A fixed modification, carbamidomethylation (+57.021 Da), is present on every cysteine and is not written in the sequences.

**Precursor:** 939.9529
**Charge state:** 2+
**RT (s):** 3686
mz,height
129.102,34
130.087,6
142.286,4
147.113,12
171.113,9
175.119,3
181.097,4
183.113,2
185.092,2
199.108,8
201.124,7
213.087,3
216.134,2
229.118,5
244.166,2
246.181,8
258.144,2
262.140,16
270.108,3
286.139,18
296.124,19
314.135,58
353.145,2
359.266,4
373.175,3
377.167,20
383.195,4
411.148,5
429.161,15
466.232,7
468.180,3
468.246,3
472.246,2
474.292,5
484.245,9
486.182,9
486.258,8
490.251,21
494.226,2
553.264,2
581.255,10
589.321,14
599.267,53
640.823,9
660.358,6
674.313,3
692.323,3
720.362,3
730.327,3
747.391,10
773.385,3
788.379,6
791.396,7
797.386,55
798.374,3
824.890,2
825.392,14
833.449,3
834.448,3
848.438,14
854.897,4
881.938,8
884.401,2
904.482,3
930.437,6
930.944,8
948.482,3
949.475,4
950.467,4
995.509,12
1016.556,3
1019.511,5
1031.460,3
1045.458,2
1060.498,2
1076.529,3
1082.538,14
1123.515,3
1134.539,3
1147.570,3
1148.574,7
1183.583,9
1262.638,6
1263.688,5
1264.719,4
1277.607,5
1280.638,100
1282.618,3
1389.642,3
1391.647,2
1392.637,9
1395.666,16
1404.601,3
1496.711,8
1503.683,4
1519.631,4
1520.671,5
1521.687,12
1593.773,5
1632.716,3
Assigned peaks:
| m/z | ion |
|---|---|
| 147.113 | y1 +K |
| 262.140 | y2 +D |
| 377.167 | y3 +D |
| 490.251 | y4 +I |
| 589.321 | y5 +V |
| 660.358 | y6 +A |
| 747.391 | y7 +S |
| 848.438 | y8 +T |
| 995.509 | y9 +F |
| 1082.538 | y10 +S |
| 1183.583 | y11 +T |
| 1280.638 | y12 +P |
| 640.823 | y12(2+) |
| 1395.666 | y13 +D |
| 1496.711 | y14 +T |
| 1593.773 | y15 +P |
| 797.386 | y15(2+) |
| 854.897 | y16(2+) +D |
| 171.113 | b2 +IG |
| 286.139 | b3 +D |
| 383.195 | b4 +P |
| 484.245 | b5 +T |
| 599.267 | b6 +D |
| 884.401 | b9 +PTS |
| 1031.460 | b10 +F |
| 1389.642 | b14 |
| 129.102 | y1-18 |
| 130.087 | y1-17 |
| 1262.638 | y12-18 |
| 788.379 | y15-18(2+) |
| 466.232 | b5-18 |
| 581.255 | b6-18 |
| 258.144 | a3 |
| 930.944 | p-18(2+) |
| 181.097 | int PT-18 |
| 185.092 | int DP-28 |
| 199.108 | int PT |
| 201.124 | int ID-28 |
| 213.087 | int DP |
| 229.118 | int ID |
| 270.108 | int GDP |
| 296.124 | int DPT-18 |
| 314.135 | int DPT |
| 429.161 | int DPTD |
Best candidate: IGDPTDPTSFTSAVIDDK (very high)
Mods: none
Theoretical neutral mass: 1877.8895 Da
Error: +1.0 ppm
Explained intensity: 73%
Protein's organism: Psylliodes chrysocephalus
Residues whose order the peaks leave open: I1-G2

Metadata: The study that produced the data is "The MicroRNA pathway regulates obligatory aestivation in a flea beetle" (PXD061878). Sample source (organism): Psylliodes chrysocephalus. Experimental condition: material: whole body, adult females (pool of 4). The proteins underwent trypsin digestion. Which instrument and fragmentation? Q Exactive and HCD.